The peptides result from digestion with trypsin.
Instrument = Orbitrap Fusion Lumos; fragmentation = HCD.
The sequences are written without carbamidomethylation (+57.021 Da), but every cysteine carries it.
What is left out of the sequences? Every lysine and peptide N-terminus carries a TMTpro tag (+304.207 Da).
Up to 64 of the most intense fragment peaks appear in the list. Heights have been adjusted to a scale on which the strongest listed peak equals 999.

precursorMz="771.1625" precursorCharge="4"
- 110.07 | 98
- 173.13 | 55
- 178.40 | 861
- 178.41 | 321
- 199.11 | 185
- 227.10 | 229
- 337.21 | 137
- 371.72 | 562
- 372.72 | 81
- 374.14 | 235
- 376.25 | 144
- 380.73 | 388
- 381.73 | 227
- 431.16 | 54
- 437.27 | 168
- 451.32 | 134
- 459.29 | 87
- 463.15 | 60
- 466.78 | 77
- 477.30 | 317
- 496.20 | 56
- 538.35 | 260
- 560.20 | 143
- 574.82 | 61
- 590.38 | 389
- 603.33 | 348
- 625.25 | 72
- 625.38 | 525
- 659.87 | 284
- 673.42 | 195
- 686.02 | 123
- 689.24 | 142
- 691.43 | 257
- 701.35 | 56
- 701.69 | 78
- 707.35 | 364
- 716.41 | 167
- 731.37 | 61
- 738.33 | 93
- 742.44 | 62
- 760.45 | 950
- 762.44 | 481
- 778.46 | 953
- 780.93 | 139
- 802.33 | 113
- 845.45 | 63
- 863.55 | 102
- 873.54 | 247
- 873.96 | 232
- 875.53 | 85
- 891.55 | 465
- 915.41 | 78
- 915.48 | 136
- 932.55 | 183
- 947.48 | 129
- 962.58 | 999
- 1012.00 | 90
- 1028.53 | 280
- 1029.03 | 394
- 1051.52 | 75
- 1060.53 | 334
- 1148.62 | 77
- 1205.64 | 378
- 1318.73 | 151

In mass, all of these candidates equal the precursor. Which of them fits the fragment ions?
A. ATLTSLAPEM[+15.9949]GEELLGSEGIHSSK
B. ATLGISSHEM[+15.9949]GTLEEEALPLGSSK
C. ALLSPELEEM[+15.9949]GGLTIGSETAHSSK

A - ATLTSLAPEM[+15.9949]GEELLGSEGIHSSK. The b and y ions that match come to 29 for A, 6 for B and 6 for C.

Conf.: near certain, 99%
Ion assignments:
- 110.07: imm(H)
- 199.11: internal PE-CO
- 227.10: internal PE
- 372.72: y4-H2O++
- 374.14: internal PEM[+15.9949]
- 376.25: b1
- 381.73: y4++
- 431.16: internal PEM[+15.9949]G
- 451.32: y1
- 459.29: b2-H2O
- 463.15: internal EM[+15.9949]GE
- 466.78: y6++
- 477.30: b2
- 538.35: y2
- 560.20: internal PEM[+15.9949]GE
- 574.82: y8++
- 590.38: b3
- 603.33: y9++
- 625.38: y3
- 659.87: y10++
- 673.42: b4-H2O
- 689.24: internal PEM[+15.9949]GEE
- 691.43: b4
- 707.35: y17+++
- 716.41: y11++
- 760.45: b5-H2O
- 762.44: y4
- 778.46: b5
- 780.93: y12++
- 845.45: y13++
- 863.55: a6
- 873.54: b6-H2O
- 873.96: y14++
- 875.53: y5
- 891.55: b6
- 915.48: y15-CH4SO++
- 932.55: y6
- 947.48: y15++
- 962.58: b7
- 1012.00: y16++
- 1028.53: y17-CH4SO++
- 1029.03: y17-CH4SO++ isotope
- 1051.52: y17-H2O++
- 1060.53: y17++
- 1148.62: y8
- 1205.64: y9
- 1318.73: y10